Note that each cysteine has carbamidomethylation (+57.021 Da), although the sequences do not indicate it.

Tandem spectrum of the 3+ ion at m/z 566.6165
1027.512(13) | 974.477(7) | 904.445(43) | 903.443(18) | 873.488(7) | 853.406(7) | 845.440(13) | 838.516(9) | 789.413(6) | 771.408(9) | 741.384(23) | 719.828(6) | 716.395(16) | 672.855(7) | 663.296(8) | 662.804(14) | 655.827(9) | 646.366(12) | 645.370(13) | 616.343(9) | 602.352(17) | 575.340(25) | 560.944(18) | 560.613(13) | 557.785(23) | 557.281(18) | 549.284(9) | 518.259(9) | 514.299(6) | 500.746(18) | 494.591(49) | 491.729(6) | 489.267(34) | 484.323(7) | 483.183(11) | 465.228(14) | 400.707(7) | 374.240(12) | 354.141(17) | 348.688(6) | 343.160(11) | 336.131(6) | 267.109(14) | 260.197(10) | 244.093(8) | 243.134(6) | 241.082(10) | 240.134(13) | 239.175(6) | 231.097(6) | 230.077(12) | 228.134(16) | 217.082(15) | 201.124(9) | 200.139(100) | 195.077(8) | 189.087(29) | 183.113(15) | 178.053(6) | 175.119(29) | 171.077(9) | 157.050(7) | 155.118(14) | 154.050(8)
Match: SEHQ(deam)KLEENIDNIK [99%]
Modified residues: deamidation on Q4
Calculated mass: 1696.8268 Da
Matched intensity: 36%
Cleavages seen: 10 of 13
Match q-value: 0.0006
Species: Homo sapiens
Stretches of unproven order: S1-E2, K5-L6, I13-K14
Fragment annotation: y2 (260.197) | y3 (374.240) | y4 (489.267) | y5 (602.352) | y6 (716.395) | y7 (845.440) | y8 (974.477) | y11(2+) (672.855) | y12(2+) (741.384) | y12(3+) (494.591) | b2 (217.082) | b3 (354.141) | b4 (483.183) | b7 (853.406) | b8(2+) (491.729) | b11(2+) (662.804) | b12(2+) (719.828) | b3-H2O (336.131) | a2 (189.087) | parent-H2O(3+) (560.613) | parent-NH3(3+) (560.944) | internal NID (343.160)

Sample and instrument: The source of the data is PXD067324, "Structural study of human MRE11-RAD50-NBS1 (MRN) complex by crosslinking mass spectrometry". The sample derives from Homo sapiens. Proteins were proteolysed with trypsin. Recorded on Orbitrap Exploris 480. Fragment m/z values are singly charged equivalents where a charge could be assigned, and as recorded otherwise.